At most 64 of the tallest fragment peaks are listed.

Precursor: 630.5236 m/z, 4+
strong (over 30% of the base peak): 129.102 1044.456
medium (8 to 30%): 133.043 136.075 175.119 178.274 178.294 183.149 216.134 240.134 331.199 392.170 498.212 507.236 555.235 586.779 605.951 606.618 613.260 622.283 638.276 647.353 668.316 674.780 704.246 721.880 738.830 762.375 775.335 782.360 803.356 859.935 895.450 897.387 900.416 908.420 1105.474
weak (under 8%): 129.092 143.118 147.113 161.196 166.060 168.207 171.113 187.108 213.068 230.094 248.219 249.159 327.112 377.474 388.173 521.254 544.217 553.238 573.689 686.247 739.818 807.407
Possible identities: {"C(+57.02)PSC(+57.02)QAPIEKNEGC(+57.02)LHMTC(+57.02)AR": "good"}
Elemental formula: C99H163N33O34S5 | Monoisotopic mass: 2518.0644 Da | Bond coverage: 9 of 20 | Source protein: Cullin-9 (Cul9, Q80TT8) | Position in protein: 2240-2260
What each peak is:
133.043: a1+
175.119: y1+
230.094: a2+
327.112: b3-H2O+
388.173: y6++
507.236: y4+
544.217: int(PSC(+57.02)QA)
553.238: y9++
605.951: y15+++
638.276: y5+
674.780: y11++
686.247: b6-H2O+
704.246: b6+
738.830: y12++
775.335: y6+
803.356: y13++
908.420: y15++
1105.474: y9+

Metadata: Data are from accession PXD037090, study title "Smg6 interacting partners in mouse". The sample analysed here came from Mus musculus. Conditions of this sample: material: chromatoid body from testis; genotype: control (Smg6 floxed, Ngn3-Cre negative); extract: DDX4 immunoprecipitation (chromatoid body isolation). Digestion: trypsin. Note that the data were acquired on LTQ Orbitrap Elite with HCD fragmentation.